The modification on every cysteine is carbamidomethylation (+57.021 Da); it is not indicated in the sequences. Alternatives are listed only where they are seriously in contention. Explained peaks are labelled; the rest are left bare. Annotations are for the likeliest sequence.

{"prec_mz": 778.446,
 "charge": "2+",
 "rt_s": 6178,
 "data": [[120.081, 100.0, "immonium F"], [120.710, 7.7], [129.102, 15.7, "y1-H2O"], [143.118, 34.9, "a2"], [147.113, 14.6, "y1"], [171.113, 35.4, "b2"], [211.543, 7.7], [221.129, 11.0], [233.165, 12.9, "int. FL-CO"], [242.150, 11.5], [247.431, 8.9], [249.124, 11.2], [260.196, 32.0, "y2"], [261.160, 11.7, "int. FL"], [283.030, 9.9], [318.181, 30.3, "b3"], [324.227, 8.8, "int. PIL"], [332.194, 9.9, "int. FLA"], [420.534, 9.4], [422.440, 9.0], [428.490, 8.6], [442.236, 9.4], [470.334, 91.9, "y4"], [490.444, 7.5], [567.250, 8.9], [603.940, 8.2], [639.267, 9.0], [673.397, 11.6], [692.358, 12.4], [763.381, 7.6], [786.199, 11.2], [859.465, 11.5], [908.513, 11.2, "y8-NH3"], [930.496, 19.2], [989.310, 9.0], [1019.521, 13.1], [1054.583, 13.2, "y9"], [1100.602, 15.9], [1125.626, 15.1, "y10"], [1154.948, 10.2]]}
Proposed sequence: AVFLAEQNNVPILK, probability 0.99
Mods: none; Theoretical neutral mass: 1554.8770 Da; Matched intensity: 63%; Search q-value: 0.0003; Precursor neutral mass: 1554.877 Da; Order not fixed by the main ion series: A1-V2, E6-V10, P11-I12

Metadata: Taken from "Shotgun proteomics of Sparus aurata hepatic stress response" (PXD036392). This one is from Sparus aurata. Conditions of this sample: material: liver; trial: hypoxia; time: 48 h. The proteins were cleaved with trypsin. Note that the instrument was Q Exactive.